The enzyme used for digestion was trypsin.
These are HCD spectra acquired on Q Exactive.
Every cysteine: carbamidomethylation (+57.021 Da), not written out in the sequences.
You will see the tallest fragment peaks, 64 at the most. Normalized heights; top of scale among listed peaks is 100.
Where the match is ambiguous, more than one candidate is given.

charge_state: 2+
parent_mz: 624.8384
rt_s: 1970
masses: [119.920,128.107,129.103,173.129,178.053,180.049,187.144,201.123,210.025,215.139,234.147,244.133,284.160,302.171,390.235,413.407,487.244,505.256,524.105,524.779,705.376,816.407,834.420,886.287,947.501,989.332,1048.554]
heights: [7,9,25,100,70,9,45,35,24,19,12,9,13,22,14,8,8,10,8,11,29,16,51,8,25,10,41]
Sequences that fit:
1. SITIETVDKDK (confidence 99%)
Calculated mass: 1247.6609 Da; Error: +1.1 ppm; Explained intensity: 71%; Precursor neutral mass: 1247.662 Da; Residues whose order the peaks leave open: S1-I2, T6-V7, K9-K11
Annotation: 390.235: y3 | 505.256: y4 | 705.376: y6 | 834.420: y7 | 947.501: y8 | 1048.554: y9 | 524.779: y9^2 | 201.123: b2 | 302.171: b3 | 129.103: y1-H2O | 816.407: y7-H2O | 284.160: b3-H2O | 173.129: a2 | 187.144: internal-IT-CO | 215.139: internal-IT